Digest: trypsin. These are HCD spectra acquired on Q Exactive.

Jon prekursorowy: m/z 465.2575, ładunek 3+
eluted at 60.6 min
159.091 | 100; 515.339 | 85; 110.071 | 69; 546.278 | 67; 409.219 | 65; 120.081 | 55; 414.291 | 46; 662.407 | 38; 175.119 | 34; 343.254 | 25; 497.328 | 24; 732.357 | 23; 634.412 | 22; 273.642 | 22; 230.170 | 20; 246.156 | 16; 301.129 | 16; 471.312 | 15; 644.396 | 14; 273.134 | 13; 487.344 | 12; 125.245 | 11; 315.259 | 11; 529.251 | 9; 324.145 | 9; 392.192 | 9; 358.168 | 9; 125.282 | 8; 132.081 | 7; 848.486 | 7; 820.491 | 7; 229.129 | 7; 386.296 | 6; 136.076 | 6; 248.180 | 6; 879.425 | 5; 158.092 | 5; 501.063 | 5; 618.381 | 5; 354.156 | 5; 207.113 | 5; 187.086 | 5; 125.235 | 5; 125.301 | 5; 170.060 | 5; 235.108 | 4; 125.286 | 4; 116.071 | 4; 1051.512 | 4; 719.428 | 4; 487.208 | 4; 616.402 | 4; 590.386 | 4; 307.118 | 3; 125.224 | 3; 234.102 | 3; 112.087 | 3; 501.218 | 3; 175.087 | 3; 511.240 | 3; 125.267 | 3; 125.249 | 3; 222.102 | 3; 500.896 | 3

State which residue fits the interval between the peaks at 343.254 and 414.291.
With a residue mass of 71.037, alanine (A) matches the gap of 71.037.

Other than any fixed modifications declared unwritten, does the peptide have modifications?
Affirmative: a TMT 6/10/11-plex tag on the N-terminus.

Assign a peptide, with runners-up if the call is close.
[+229.1629]-LATFWHYAR
P(correct): 0.99
Competing matches: -

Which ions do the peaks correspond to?
110.071 [Imm-H], 112.087 [Imm-R-NH3], 120.081 [Imm-F], 136.076 [Imm-Y], 158.092 [y(1)-NH3], 159.091 [Imm-W], 175.119 [y(1)], 207.113 [int. YA-CO], 229.129 [y(2)-NH3], 230.170 [intact tag], 235.108 [int. YA], 246.156 [y(2)], 273.134 [int. HY-CO], 273.642 [y(4)²⁺], 301.129 [int. HY], 315.259 [a(1)], 324.145 [int. WH], 343.254 [b(1)], 358.168 [y(5)-NH3²⁺], 386.296 [a(2)], 392.192 [y(3)-NH3], 409.219 [y(3)], 414.291 [b(2)], 487.208 [int. WHY], 487.344 [a(3)], 497.328 [b(3)-H2O], 515.339 [b(3)], 529.251 [y(4)-NH3], 546.278 [y(4)], 634.412 [a(4)], 644.396 [b(4)-H2O], 662.407 [b(4)], 732.357 [y(5)], 820.491 [a(5)], 848.486 [b(5)], 879.425 [y(6)], 1051.512 [y(8)]